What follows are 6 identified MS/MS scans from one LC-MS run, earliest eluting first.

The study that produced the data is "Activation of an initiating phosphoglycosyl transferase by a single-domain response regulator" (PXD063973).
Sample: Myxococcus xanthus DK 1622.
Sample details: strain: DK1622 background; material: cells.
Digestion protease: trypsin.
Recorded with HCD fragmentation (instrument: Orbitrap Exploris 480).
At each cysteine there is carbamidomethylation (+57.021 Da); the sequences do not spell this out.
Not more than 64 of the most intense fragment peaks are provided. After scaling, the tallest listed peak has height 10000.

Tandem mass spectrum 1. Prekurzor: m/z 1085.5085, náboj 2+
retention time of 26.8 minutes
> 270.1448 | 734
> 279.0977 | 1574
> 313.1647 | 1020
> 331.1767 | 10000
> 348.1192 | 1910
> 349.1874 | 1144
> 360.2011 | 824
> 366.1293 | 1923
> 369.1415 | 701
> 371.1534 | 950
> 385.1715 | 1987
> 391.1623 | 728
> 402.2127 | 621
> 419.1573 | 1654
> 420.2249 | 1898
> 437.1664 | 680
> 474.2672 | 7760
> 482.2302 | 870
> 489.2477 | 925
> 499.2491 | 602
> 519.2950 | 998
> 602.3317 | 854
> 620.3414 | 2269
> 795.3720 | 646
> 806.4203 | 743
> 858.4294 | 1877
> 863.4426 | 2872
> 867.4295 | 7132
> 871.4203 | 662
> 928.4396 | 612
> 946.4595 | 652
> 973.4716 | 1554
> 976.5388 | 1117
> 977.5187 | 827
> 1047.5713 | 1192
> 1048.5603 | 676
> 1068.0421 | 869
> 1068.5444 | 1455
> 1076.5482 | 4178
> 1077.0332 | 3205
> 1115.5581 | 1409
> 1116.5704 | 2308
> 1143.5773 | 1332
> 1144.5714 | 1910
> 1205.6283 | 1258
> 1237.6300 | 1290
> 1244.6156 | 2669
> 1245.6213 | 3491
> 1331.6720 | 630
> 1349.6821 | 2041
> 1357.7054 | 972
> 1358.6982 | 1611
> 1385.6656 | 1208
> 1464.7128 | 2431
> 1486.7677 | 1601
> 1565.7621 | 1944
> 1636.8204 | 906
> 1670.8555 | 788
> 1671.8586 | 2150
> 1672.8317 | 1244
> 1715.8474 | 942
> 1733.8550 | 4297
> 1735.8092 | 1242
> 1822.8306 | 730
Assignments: y3 at 360.20, y4 at 489.25, y5 at 602.33, y8 at 973.47, y10 at 1143.58, y11 at 1244.62, b4 at 369.14, b5 at 482.23, b8 at 795.37, y9-H2O at 1068.54, y11 isotope at 1245.62
Sequence: (-17.03)-QAEGLGQQMTGLNEQLEQGR, probability 90%
Formula: C88H144N28O34S
Theoretical neutral mass: 2169.0120 Da
Explained intensity: 14%
Protein: Response regulator (HNV28_37075, A0A7Y4MV45)

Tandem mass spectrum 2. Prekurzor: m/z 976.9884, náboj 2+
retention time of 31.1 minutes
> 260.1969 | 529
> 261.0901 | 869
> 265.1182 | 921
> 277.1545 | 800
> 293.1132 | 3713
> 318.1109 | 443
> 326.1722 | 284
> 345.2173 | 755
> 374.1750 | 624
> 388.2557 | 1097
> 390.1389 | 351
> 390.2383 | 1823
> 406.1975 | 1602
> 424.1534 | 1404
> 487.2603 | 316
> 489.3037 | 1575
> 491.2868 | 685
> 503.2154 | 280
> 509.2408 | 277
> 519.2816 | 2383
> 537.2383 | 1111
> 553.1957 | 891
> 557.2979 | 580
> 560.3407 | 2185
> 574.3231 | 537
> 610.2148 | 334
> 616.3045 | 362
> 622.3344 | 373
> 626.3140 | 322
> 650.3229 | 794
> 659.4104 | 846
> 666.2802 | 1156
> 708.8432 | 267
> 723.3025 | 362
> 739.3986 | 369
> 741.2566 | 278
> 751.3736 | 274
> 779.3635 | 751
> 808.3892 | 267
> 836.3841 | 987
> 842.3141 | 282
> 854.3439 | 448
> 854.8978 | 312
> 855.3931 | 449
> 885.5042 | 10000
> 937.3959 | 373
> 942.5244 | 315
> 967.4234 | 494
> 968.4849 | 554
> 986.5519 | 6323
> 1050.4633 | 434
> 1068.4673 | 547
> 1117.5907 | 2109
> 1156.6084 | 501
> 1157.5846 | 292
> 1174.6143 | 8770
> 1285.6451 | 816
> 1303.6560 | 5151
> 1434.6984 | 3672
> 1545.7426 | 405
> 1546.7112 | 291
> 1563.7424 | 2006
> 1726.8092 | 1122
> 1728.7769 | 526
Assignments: y2 at 260.20, y4 at 388.26, y5 at 489.30, y6 at 560.34, y7 at 659.41, y9 at 885.50, y10 at 986.55, y11 at 1117.59, y12 at 1174.61, y13 at 1303.66, y14 at 1434.70, y15 at 1563.74, y16 at 1726.81, b3 at 390.24, b4 at 519.28, b5 at 650.32, b6 at 779.36, b7 at 836.38, b8 at 967.42, b9 at 1068.47, y12-H2O at 1156.61, y12-NH3 at 1157.58, y13-H2O at 1285.65, y14-H2O++ at 708.84, y15-H2O at 1545.74, y15-NH3 at 1546.71, y16-H2O++ at 854.90, y16-NH3++ at 855.39, b9-H2O at 1050.46, a4 at 491.29, a6 at 751.37, a7 at 808.39, prec-NH3++ at 968.48, internal EM at 261.09, internal YE-CO at 265.12, internal LY at 277.15, internal YE at 293.11, internal MEG at 318.11, internal PEV at 326.17, internal LYE at 406.20, internal YEM at 424.15, internal LYEM at 537.24, internal YEME at 553.20
Sequence: ILYEMEGMTPEVATGALK, probability 99%
Formula: C86H141N19O28S2
Theoretical neutral mass: 1951.9635 Da
Explained intensity: 88%
Protein: Large ribosomal subunit protein uL16 (rplP, Q1D768)

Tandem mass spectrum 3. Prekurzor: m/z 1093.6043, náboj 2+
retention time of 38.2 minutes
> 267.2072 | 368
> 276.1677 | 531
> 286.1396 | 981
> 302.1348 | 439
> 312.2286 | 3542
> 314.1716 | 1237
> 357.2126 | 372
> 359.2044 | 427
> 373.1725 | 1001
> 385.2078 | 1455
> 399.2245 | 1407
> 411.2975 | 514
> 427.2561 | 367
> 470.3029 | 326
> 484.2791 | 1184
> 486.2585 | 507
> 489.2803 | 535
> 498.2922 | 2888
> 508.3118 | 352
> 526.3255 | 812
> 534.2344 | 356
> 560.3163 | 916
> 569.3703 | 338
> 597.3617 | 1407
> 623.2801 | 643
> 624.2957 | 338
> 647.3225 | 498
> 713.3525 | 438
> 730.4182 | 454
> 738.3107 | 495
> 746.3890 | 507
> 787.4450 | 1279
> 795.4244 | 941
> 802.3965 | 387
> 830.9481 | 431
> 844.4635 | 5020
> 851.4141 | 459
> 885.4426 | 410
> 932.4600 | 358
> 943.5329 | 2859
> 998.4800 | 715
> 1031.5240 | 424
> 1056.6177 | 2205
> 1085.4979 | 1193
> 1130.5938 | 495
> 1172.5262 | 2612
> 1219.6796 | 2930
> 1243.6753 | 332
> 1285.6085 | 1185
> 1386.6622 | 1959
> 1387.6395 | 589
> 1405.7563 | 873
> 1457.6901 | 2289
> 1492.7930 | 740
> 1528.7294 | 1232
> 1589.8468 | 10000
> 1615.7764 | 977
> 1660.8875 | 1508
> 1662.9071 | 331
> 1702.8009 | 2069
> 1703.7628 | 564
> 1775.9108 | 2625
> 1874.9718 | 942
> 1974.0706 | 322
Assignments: y2 at 276.17, y4 at 489.28, y5 at 560.32, y7 at 730.42, y8 at 787.45, y9 at 844.46, y10 at 943.53, y11 at 1056.62, y12 at 1219.68, y13 at 1405.76, y14 at 1492.79, y15 at 1589.85, y15++ at 795.42, y16 at 1660.89, y16++ at 830.95, y17 at 1775.91, y18 at 1874.97, y19 at 1974.07, b3 at 312.23, b4 at 411.30, b5 at 526.33, b6 at 597.36, b10 at 1130.59, b11 at 1243.68, b5-H2O at 508.31, a6 at 569.37, internal VDA at 286.14, internal VVD at 314.17, internal VVDA at 385.21, internal IVVD at 427.26, internal PSWY at 534.23, internal PSWYI at 647.32, internal PSWYIV at 746.39
Sequence: VIVVDAPSWYIVGGGIANVTR, probability 99%
Formula: C101H160N26O28
Theoretical neutral mass: 2185.1895 Da
Explained intensity: 63%
Protein: Iron compound ABC transporter, periplasmic iron compound-binding protein (MXAN_6000, Q1CZN8)
Another precursor seems to contribute: TAEALSSAATLSSFLDTTMDR (2+, m/z 1094.53): b3 at 302.13, b4 at 373.17, b5 at 486.26, y5 at 623.28, y6 at 738.31, b9 at 802.40, y9 at 1085.50, y10 at 1172.53, y11 at 1285.61, y12 at 1386.66, y13 at 1457.69, y14 at 1528.73, y15 at 1615.78, y16 at 1702.80

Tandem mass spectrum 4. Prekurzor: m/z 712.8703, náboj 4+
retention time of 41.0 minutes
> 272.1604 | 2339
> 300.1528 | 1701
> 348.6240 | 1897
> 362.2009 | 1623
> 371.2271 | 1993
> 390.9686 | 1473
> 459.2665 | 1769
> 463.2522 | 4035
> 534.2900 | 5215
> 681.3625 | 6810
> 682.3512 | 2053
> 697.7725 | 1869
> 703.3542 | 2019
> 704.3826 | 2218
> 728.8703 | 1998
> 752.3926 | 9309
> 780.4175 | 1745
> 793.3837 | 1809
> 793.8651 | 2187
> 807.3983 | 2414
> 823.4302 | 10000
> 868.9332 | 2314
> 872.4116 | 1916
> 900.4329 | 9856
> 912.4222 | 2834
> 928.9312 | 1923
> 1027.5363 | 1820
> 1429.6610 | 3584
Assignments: y4 at 362.20, y5 at 463.25, y6 at 534.29, y7 at 681.36, y8 at 752.39, y9 at 823.43, b3 at 272.16, b4 at 371.23, b14++ at 728.87, b17++ at 900.43
Sequence: TLGVSLDETTRPADVEDILAAFATGTGK, probability 90%
Formula: C123H202N32O45
Theoretical neutral mass: 2847.4502 Da
Explained intensity: 59%
Protein: Glycine dehydrogenase (decarboxylating) (gcvP, Q1D7X2)

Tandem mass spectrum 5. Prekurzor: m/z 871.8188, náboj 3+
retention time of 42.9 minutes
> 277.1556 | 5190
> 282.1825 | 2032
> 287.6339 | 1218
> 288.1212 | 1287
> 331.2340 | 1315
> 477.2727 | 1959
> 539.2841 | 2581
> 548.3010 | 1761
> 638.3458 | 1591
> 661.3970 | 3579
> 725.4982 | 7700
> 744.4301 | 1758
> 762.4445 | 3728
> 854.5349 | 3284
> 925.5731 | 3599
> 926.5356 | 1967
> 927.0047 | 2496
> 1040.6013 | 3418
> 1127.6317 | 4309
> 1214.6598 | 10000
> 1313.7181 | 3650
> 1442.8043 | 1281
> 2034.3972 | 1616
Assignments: y3 at 331.23, y7 at 725.50, y8 at 854.53, y9 at 925.57, y10 at 1040.60, y11 at 1127.63, y12 at 1214.66, y13 at 1313.72, b2 at 277.16, b4 at 477.27, b5 at 548.30, b6 at 661.40, b7 at 762.44, b7-H2O at 744.43, internal PLA at 282.18, internal PLAEQ at 539.28
Sequence: YLVTALTPLAEQVSSDAEPALLALK, probability 99%
Formula: C119H197N27O38
Theoretical neutral mass: 2612.4313 Da
Explained intensity: 84%
Protein: isochorismate synthase (MXAN_3527, Q1D6K2)

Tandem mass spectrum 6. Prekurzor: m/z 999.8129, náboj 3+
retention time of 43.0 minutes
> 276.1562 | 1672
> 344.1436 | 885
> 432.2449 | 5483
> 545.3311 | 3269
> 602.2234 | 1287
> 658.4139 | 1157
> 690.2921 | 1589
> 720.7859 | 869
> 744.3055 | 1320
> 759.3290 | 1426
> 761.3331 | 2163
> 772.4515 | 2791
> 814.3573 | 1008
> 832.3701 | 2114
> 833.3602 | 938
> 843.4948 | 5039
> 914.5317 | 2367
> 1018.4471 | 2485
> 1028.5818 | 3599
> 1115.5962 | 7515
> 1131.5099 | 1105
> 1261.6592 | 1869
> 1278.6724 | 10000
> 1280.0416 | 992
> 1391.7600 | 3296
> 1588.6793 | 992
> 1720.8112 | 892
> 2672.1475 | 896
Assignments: y2 at 276.16, y4 at 432.24, y5 at 545.33, y6 at 658.41, y7 at 772.45, y8 at 843.49, y9 at 914.53, y10 at 1028.58, y11 at 1115.60, y12 at 1278.67, y13 at 1391.76, b8 at 690.29, b9 at 761.33, b10 at 832.37, b11 at 1018.45, b12 at 1131.51, y12-NH3 at 1261.66, b7-NH3 at 602.22, b9-NH3 at 744.31, b10-H2O at 814.36, b17-H2O at 1588.68, internal LDD at 344.14
Sequence: SSGMANAAAAWLDDSSAIYSNAANILGVEK, probability 99%
Formula: C128H201N35O46S
Theoretical neutral mass: 2996.4186 Da
Explained intensity: 91%
Protein: Outer membrane protein P1 (MXAN_7040, Q1CWS0)